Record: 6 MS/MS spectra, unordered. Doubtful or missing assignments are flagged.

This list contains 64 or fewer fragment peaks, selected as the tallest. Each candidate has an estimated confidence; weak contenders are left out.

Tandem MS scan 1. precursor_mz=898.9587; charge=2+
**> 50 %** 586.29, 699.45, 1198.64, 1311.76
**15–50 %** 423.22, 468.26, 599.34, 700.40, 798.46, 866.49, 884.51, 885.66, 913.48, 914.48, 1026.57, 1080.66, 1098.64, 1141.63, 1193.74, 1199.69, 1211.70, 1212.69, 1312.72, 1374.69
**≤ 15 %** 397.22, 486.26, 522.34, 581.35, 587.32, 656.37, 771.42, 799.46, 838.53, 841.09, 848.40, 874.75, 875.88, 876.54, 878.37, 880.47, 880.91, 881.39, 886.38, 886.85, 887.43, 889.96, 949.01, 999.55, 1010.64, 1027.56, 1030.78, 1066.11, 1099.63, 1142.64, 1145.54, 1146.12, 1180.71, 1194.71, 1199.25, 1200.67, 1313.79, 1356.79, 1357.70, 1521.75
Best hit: DLASVIGDLDVLYM[Oxidation]TR, probability 99%
Elemental formula: C78H129N19O27S
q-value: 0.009
Protein match: Aspartate carbamoyltransferase catalytic subunit (pyrB, B7GRV4)
Residues: 212-227
Species: Bifidobacterium longum
Assigned peaks: 423.22 is y3, 468.26 is b5-H2O, 486.26 is b5, 581.35 is b6-H2O, 586.29 is y4, 587.32 is y4 M+1, 599.34 is b6, 656.37 is b7, 699.45 is y5, 700.40 is y5 M+1, 771.42 is b8, 798.46 is y6, 799.46 is y6 M+1, 866.49 is b9-H2O, 884.51 is b9, 889.96 is parent-H2O²⁺, 913.48 is y7, 914.48 is y7 M+1, 999.55 is b10, 1026.57 is y8, 1027.56 is y8 M+1, 1080.66 is b11-H2O, 1098.64 is b11, 1099.63 is b11 M+1, 1141.63 is y9, 1142.64 is y9 M+1, 1193.74 is b12-H2O, 1194.71 is b12-H2O M+1, 1198.64 is y10, 1211.70 is b12, 1212.69 is b12 M+1, 1311.76 is y11, 1312.72 is y11 M+1, 1356.79 is b13-H2O, 1357.70 is b13-NH3, 1374.69 is b13, 1521.75 is b14

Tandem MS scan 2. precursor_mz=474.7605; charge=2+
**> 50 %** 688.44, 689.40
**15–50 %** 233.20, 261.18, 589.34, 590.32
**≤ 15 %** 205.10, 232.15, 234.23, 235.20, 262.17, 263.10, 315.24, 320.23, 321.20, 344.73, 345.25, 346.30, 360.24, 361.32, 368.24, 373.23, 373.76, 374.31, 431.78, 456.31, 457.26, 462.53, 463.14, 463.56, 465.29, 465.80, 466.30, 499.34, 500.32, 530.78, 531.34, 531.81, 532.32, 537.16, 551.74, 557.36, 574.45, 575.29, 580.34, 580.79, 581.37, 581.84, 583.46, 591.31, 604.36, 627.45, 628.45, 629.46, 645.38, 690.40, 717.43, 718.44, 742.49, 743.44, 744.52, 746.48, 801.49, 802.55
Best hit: FLVDELGR, probability 95%
Elemental formula: C43H69N11O13
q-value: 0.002
Protein match: Ribose-5-phosphate isomerase A (rpiA, B7GN96)
Residues: 37-44
Species: Bifidobacterium longum
Assigned peaks: 232.15 is y2, 233.20 is a2, 261.18 is b2, 345.25 is y3, 360.24 is b3, 361.32 is b3 M+1, 456.31 is y4-H2O, 589.34 is y5, 590.32 is y5 M+1, 604.36 is b5, 688.44 is y6, 717.43 is b6, 718.44 is b6 M+1, 746.48 is a7, 801.49 is y7, 802.55 is y7 M+1

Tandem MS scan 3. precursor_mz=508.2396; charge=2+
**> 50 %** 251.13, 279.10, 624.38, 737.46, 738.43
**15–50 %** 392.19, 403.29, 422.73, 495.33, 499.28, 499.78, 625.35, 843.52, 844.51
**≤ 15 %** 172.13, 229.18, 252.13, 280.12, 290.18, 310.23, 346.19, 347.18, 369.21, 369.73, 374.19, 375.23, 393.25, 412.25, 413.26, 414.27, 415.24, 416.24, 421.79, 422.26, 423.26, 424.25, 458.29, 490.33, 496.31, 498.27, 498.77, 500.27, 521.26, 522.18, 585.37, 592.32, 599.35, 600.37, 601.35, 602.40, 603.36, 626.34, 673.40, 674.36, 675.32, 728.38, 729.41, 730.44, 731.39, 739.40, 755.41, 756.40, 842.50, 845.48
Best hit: DYLEANYK, probability 98%
Elemental formula: C46H66N10O16
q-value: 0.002
Protein match: Small ribosomal subunit protein uS13 (rpsM, B7GNB6)
Residues: 58-65
Species: Bifidobacterium longum
Assigned peaks: 251.13 is a2, 279.10 is b2, 310.23 is y2, 369.21 is y6²⁺, 374.19 is b3-H2O, 392.19 is b3, 393.25 is b3 M+1, 424.25 is y3, 495.33 is y4, 499.28 is parent-H2O²⁺, 521.26 is b4, 522.18 is b4 M+1, 592.32 is b5, 624.38 is y5, 737.46 is y6

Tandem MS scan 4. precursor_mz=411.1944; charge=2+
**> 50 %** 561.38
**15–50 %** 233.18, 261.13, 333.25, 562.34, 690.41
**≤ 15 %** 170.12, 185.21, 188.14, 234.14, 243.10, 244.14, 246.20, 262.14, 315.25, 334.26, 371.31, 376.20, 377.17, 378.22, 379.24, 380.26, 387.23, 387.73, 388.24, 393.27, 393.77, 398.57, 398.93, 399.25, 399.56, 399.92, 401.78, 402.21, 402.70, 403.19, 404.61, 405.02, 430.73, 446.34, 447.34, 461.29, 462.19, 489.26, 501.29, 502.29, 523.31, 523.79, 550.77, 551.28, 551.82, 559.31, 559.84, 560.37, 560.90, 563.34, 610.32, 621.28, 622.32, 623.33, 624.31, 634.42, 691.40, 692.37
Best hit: MEDLSAR, probability 98%
Elemental formula: C32H56N10O13S
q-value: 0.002
Protein match: Large ribosomal subunit protein uL11 (rplK, B7GNJ6)
Residues: 115-121
Species: Bifidobacterium longum
Assigned peaks: 233.18 is a2, 243.10 is b2-H2O, 246.20 is y2, 261.13 is b2, 333.25 is y3, 376.20 is b3, 377.17 is b3 M+1, 402.21 is parent-H2O²⁺, 446.34 is y4, 447.34 is y4 M+1, 461.29 is a4, 489.26 is b4, 561.38 is y5, 562.34 is y5 M+1, 690.41 is y6, 691.40 is y6 M+1

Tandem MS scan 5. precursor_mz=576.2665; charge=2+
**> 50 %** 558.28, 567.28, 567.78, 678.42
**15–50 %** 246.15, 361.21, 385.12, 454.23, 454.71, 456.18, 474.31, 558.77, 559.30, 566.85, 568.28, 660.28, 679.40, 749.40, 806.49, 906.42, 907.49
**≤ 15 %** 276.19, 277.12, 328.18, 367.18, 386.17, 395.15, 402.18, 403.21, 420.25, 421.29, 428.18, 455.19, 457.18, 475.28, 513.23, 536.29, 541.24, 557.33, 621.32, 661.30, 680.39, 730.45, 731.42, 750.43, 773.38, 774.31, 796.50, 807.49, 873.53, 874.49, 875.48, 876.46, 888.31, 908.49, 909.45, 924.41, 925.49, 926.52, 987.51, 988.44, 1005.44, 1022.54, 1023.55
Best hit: EDTGAGM[Oxidation]LDVK, probability 99%
Elemental formula: C46H78N12O20S
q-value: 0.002
Protein match: Elongation factor Ts (tsf, B7GQR9)
Residues: 14-24
Species: Bifidobacterium longum
Assigned peaks: 246.15 is y2, 328.18 is b3-H2O, 361.21 is y3, 385.12 is b4-H2O, 403.21 is b4, 454.23 is y9²⁺, 456.18 is b5-H2O, 474.31 is y4, 475.28 is y4 M+1, 513.23 is b6-H2O, 567.28 is parent-H2O²⁺, 621.32 is y5, 660.28 is b7-H2O, 678.42 is y6, 679.40 is y6 M+1, 731.42 is y7-H2O, 749.40 is y7, 750.43 is y7 M+1, 773.38 is b8-H2O, 774.31 is b8-H2O M+1, 806.49 is y8, 807.49 is y8 M+1, 888.31 is b9-H2O, 906.42 is b9, 907.49 is y9, 908.49 is y9 M+1, 987.51 is b10-H2O, 1005.44 is b10, 1022.54 is y10

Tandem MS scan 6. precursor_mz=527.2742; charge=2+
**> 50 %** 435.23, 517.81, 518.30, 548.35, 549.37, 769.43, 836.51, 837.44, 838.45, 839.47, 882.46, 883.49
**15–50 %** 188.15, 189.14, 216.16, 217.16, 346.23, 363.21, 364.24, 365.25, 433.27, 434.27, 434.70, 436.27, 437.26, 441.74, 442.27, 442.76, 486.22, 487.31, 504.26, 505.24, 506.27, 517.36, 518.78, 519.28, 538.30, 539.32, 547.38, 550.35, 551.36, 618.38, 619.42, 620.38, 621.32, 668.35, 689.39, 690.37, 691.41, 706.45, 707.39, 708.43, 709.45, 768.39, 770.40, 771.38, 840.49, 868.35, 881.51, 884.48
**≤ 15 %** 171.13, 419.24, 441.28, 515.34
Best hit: TALM[Oxidation]DAFIR, probability 50%
Assigned peaks: 433.27 is b4, 435.23 is y3, 441.28 is y7²⁺, 518.30 is parent-H2O²⁺, 548.35 is b5, 768.39 is y6, 881.51 is y7

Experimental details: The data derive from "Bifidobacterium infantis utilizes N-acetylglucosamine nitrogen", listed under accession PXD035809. The study covers Bifidobacterium longum subsp. infantis and Bifidobacterium longum subsp. infantis ATCC 15697 = JCM 1222 = DSM 20088. The study tests whether Bifidobacterium longum subsp. infantis can use the nitrogen in N-acetylglucosamine (NAG), an amino sugar residue of human milk oligosaccharides, as a nitrogen source. The type strain was grown in modified MRS with complex nitrogen, L-cysteine only, or L-cysteine plus NAG, in triplicate. Some cultures carried 15N-labeled NAG or 15N-labeled L-cysteine so that incorporation into the proteome could be tracked and compared. The digestion used trypsin. Recorded on Orbitrap Fusion. The fragment scans are low resolution (about ±0.5 m/z).